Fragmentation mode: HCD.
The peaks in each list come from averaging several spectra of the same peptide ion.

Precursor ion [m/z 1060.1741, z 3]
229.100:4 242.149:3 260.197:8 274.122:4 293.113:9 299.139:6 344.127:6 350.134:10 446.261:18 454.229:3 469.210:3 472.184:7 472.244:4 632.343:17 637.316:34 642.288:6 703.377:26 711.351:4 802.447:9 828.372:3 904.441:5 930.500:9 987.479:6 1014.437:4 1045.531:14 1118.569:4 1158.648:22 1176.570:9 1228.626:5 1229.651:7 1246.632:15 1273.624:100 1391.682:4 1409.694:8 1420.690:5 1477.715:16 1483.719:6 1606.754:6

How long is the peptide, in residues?
A total of 28 residues.

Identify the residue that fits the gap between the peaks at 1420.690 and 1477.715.
The gap is 57.025, which matches glycine (G), residue mass 57.021.

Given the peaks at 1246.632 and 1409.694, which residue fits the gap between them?
Spacing 163.062 -> tyrosine (Y), residue mass 163.063.

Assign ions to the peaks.
229.100: internal PM, 242.149: internal LQ, 260.197: y2, 293.113: internal YE, 344.127: internal PMD, 350.134: internal YEG, 446.261: y4, 454.229: b5-H2O, 472.184: internal PMDQ, 472.244: b5, 632.343: y5, 637.316: y11++, 642.288: internal PMDQVA, 703.377: y6, 802.447: y7, 904.441: b9, 930.500: y8, 987.479: b10-H2O, 1045.531: y9, 1118.569: b11, 1176.570: y10, 1228.626: b12-H2O, 1246.632: b12, 1273.624: y11, 1391.682: b13-H2O, 1409.694: b13, 1420.690: y12, 1477.715: y13, 1606.754: y14

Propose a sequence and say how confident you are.
VGN[Deamidated]SLVDAFTLQYYEGFPMDQVAWGEIK
Confidence in the match: high, 99%

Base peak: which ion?
The ion y11 accounts for m/z 1273.624: the last 11 residues (PMDQVAWGEIK), charge 1+.

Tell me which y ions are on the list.
y2, y4, y5, y6, y7, y8, y9, y10, y11, y12, y13 and y14.

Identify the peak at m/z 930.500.
For m/z 930.500, the assignment is y8: the last 8 residues (QVAWGEIK), charge 1+.